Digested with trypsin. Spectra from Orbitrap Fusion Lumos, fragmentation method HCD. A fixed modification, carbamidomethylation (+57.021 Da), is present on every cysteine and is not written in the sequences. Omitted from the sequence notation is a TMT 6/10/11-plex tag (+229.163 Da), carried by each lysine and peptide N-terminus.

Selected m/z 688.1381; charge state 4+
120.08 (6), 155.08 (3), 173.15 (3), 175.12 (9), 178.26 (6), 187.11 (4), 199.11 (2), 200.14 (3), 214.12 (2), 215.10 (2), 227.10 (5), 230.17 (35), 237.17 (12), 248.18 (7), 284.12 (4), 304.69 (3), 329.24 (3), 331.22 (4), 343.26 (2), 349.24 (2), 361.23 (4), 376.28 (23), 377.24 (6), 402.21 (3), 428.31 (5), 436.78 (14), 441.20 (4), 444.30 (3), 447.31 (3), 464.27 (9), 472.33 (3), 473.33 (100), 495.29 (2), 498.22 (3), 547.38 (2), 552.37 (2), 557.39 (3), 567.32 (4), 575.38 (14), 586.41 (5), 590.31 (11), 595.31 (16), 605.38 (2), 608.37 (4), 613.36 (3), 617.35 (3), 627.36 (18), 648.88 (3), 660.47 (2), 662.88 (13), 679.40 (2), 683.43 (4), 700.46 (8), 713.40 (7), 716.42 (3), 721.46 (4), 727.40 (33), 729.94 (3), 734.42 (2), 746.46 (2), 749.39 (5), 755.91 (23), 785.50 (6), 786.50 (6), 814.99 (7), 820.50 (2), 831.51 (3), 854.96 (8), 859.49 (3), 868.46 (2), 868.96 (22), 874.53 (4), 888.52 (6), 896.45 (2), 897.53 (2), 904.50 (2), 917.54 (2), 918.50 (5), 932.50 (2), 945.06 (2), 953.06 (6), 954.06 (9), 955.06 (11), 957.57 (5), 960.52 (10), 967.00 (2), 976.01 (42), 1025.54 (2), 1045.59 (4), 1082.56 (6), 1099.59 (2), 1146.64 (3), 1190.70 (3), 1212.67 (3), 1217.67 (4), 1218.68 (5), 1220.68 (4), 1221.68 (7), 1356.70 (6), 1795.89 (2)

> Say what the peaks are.
376.28 y1
473.33 y2
237.17 y2^2
586.41 y3
700.46 y4
377.24 b1
464.27 b2
595.31 b3
749.39 b5
896.45 b6
627.36 b7^2
662.88 b8^2
727.40 b9^2
755.91 b10^2
868.96 b12^2
918.50 b13^2
976.01 b14^2
1025.54 b15^2
1082.56 b16^2
683.43 y4-NH3
897.53 y6-NH3
967.00 b14-H2O^2
349.24 a1
567.32 a3
868.46 a6
155.08 int(PG)
187.11 int(VD-CO)
199.11 int(PE-CO)
214.12 int(VN)
215.10 int(VD)
227.10 int(PE)
284.12 int(EGP)
441.20 int(PEVD)
859.49 int(PGFKAE)
120.08 imm. F
230.17 intact tag

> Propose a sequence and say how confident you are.
FSMPGFKAEGPEVDVNLPK (secure, 99%)

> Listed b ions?
b1, b2, b3, b5, b6, b7, b8, b9, b10, b12, b13, b14, b15 and b16.

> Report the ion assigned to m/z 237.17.
m/z 237.17 = y2^2; the last 2 residues (PK), charge 2+.